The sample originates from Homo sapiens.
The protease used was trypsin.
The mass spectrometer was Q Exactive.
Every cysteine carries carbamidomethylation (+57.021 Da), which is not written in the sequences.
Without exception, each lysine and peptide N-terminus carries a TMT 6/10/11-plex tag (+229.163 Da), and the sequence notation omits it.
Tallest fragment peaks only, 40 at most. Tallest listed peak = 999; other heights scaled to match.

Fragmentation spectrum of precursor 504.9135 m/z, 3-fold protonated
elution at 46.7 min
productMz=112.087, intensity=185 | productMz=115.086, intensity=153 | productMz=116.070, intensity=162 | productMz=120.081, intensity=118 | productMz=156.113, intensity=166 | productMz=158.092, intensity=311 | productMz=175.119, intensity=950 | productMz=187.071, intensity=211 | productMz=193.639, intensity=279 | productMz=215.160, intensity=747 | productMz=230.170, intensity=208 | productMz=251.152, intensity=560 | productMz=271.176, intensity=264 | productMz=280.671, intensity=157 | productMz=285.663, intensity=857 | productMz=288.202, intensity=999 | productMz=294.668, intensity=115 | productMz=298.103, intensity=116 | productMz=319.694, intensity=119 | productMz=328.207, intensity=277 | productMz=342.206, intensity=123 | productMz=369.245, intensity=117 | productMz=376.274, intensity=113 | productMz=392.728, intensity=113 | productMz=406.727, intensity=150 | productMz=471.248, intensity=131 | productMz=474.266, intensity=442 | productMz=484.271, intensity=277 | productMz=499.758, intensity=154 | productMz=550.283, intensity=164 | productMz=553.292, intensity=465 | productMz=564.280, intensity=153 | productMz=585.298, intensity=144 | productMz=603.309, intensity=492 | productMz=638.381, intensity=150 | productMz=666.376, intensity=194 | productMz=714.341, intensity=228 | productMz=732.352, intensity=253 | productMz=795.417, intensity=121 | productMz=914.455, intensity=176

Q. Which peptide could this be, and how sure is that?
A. RDS(ph)LEEGELR, 99%

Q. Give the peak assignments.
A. Imm-R-NH3 112.09 | y1-NH3 158.09 | y1 175.12 | int(EG) 187.07 | b1^2 193.64 | tag ion 230.17 | b2^2 251.15 | y2-NH3 271.18 | b3-H3PO4^2 285.66 | y2 288.20 | b4-H3PO4^2 342.21 | b5-H3PO4^2 406.73 | b6-H3PO4^2 471.25 | y4 474.27 | b2-NH3 484.27 | b7-H3PO4^2 499.76 | b8-H3PO4^2 564.28 | y5-H2O 585.30 | y5 603.31 | y6-H2O 714.34 | y6 732.35 | y8-H3PO4 914.46